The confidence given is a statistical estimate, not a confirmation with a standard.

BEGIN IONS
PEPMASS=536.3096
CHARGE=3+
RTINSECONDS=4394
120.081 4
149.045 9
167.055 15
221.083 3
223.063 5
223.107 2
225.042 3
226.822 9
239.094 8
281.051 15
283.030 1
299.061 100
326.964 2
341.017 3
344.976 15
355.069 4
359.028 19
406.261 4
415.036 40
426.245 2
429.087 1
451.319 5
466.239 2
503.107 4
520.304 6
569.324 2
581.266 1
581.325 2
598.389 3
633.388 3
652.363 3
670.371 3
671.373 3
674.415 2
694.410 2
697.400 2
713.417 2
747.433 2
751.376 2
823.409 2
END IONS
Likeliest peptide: (+304.21)-TNINFDFK(+304.21) (prob. 0.90)
Monoisotopic mass: 1605.9012 Da | Cleavages seen: 7 of 7 | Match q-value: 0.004 | Precursor neutral mass: 1605.907 Da
What each peak is: 120.081 (immonium F); 406.261 (b1); 451.319 (y1); 520.304 (b2); 598.389 (y2); 633.388 (b3); 713.417 (y3); 747.433 (b4)
Likely interfering peptide: (+304.21)-TYTIAGLDGFSR, charge 3, m/z 535.62; its peaks: 466.239 (y4); 569.324 (b2); 581.266 (y5); 670.371 (b3); 751.376 (y7)

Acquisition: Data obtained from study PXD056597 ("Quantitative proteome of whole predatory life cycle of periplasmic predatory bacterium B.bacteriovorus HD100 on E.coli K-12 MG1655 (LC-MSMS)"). The sample comes from Bdellovibrio bacteriovorus HD100. Proteins were proteolysed with trypsin. Spectra were acquired on Orbitrap Fusion Lumos.